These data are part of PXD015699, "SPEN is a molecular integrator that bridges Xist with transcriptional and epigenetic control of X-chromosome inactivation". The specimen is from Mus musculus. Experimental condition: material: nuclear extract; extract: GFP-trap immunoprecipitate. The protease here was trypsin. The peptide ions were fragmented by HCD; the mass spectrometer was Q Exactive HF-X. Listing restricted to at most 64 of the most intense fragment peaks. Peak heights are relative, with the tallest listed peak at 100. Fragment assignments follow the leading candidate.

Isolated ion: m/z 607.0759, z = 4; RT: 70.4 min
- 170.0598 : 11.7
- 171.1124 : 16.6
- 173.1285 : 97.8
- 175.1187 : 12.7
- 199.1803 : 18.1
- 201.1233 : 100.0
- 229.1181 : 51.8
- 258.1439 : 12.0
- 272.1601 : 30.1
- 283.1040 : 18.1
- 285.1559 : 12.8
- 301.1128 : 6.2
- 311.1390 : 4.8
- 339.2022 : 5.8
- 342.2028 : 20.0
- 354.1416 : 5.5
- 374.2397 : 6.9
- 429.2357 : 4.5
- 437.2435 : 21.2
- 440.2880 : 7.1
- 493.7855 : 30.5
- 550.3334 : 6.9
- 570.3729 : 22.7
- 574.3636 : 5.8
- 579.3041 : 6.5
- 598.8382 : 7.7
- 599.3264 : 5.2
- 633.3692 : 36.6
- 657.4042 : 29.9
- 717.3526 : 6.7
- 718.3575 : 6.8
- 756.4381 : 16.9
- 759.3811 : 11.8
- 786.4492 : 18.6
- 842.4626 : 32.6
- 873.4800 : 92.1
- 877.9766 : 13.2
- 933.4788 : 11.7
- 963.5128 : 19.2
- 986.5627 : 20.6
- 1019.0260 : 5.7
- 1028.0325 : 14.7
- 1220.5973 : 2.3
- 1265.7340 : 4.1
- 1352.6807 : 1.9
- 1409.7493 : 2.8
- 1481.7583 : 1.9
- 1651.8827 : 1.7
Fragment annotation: 374.2397 (y3), 1265.7340 (y11), 633.3692 (y11^2), 756.4381 (y13^2), 842.4626 (y15^2), 877.9766 (y16^2), 963.5128 (y18^2), 1028.0325 (y19^2), 201.1233 (b2), 272.1601 (b3), 258.1439 (y2-NH3), 1019.0260 (y19-H2O^2), 173.1285 (a2), 171.1124 (int AV), 229.1181 (int VE), 283.1040 (int EGN-H2O), 301.1128 (int EGN)
Proposed peptides:
#1 SLAVEGNAGDFVGLDRLHSLVQK	probable, 90%
PTMs: none
Precursor mass error: -0.7 ppm
Cleavages seen: 9 of 22
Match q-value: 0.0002
Order not fixed by the main ion series: S1-L2, G6-N7, G9-D10, F11-V12, G13-L20, V21-K23